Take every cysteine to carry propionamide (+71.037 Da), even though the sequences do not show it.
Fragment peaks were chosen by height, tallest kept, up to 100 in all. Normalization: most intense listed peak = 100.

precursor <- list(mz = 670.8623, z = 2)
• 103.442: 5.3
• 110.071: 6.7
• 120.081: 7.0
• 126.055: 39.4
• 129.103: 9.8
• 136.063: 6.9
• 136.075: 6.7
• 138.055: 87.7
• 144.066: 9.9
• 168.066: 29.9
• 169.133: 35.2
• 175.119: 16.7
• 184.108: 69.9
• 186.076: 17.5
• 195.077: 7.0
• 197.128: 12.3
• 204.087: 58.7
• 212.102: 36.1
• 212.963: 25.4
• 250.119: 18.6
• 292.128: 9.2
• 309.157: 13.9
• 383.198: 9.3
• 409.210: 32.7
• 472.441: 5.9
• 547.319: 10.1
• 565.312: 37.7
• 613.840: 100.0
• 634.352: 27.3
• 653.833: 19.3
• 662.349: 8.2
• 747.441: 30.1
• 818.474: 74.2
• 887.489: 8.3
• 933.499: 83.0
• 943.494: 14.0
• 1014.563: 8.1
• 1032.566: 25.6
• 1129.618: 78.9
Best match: NPPVN[+0.9840]AISTTVAR 99%
PTMs: deamidation on N5
Formula: C57H97N17O20
Calculated mass: 1339.7096 Da
Precursor mass error: +0.3 ppm
Matched intensity: 65%
Bonds covered: 9 of 12
Source protein: Peroxisomal bifunctional enzyme (EHHADH, A0AAA9SND8)
Protein's organism: Bos taurus
Stretches of unproven order: T9-A12
Fragment annotation: internal PV-CO (169.133), y1 (175.119), a2 (184.108), b2-NH3 (195.077), internal PV (197.128), b2 (212.102), b3-NH3 (292.128), b3 (309.157), internal PPVN[+0.9840] (409.210), y5 (547.319), y11 2+ (565.312), y12 2+ (613.840), y6 (634.352), parent-NH3 2+ (662.349), y7 (747.441), y8 (818.474), y9 (933.499), y10-H2O (1014.563), y10 (1032.566), y11 (1129.618)

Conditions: Sample origin: Bos taurus. Experimental condition: strain: German Holstein; material: kidney cortex and medulla; medium: total mixed ration, 15% crude protein. Digest: trypsin. Mass spectrometer: Q Exactive HF.